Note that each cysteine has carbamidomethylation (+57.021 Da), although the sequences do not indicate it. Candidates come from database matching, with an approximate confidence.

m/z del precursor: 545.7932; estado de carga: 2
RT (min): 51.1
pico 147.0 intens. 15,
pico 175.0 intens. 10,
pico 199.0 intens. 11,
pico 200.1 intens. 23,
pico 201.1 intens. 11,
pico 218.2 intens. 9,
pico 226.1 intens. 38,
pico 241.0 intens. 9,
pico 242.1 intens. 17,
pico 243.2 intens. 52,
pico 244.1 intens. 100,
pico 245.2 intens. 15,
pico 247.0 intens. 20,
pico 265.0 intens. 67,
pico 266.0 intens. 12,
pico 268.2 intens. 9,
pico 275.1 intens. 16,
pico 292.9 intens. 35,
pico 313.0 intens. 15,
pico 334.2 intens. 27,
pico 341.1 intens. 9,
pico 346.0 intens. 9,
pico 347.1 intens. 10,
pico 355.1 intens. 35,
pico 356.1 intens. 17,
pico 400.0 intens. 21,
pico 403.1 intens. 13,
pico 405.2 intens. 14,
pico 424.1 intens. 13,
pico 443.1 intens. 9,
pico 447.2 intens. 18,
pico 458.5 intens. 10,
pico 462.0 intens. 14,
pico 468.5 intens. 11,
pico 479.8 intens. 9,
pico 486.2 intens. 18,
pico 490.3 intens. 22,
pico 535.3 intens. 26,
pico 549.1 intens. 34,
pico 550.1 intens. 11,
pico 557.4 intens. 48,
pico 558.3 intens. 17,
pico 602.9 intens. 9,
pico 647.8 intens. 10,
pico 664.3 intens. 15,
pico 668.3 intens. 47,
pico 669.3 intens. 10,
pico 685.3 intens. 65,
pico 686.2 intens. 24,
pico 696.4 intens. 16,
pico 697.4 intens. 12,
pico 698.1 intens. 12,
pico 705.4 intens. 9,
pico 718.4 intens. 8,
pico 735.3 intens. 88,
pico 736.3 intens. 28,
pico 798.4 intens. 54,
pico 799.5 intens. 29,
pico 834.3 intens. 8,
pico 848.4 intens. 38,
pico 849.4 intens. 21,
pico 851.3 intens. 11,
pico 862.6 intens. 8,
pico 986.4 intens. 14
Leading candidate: EYIQAIEPK
Confidence: near certain, 99%
Mods: none; Monoisotopic mass: 1089.5706 Da; Mass error: +1.1 ppm; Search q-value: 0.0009; From protein: Uncharacterized protein (HMPREF0389_01403, D6GTG5); Measured neutral mass: 1089.572 Da
Identified fragments: 147.0 -> y_1, 244.1 -> y_2, 486.2 -> y_4, 557.4 -> y_5, 685.3 -> y_6, 798.4 -> y_7, 292.9 -> b_2, 718.4 -> b_6, 226.1 -> y_2-H2O, 668.3 -> y_6-NH3, 275.1 -> b_2-H2O, 265.0 -> a_2, 558.3 -> y_5 iso1, 669.3 -> y_6-NH3 iso1, 686.2 -> y_6 iso1, 799.5 -> y_7 iso1

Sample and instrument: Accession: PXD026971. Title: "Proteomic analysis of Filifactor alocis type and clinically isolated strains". The sample comes from Filifactor alocis. Conditions of this sample: material: cells; medium: fastidious anaerobe agar; time: 3 days; extract: tryptic digest (PreOmics iST). Peptides were generated by digestion with trypsin. Peptides were fragmented with HCD and the spectra were recorded on Orbitrap Fusion. Fragment masses are of low resolution, good to about 0.5 m/z.